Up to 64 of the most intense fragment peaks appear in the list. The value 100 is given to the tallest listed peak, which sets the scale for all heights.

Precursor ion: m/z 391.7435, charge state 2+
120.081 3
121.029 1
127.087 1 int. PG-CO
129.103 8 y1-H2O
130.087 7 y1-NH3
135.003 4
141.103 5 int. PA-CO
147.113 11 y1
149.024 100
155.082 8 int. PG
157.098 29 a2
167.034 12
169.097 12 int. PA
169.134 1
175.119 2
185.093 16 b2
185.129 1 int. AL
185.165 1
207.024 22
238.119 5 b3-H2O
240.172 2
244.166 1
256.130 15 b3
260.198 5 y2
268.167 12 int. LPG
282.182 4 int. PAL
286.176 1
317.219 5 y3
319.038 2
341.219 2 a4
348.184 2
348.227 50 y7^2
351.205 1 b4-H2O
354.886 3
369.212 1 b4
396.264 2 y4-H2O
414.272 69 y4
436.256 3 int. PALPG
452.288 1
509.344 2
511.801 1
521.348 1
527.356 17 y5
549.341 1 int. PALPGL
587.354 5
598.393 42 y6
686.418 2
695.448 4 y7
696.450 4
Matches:
* SPALPGLK | secure, 99%
Chemical formula: C36H63N9O10 | Precursor mass error: +3.4 ppm | Matched intensity: 66% | Cleavages seen: 7 of 7 | Protein match: Tumor necrosis factor receptor superfamily member 13B (TNFRSF13B, O14836) | Protein positions: 147-154 | Taxon: Homo sapiens | Precursor neutral mass: 781.472 Da | Stretches of unproven order: none

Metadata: The sample was prepared from Homo sapiens. Fragmentation = HCD.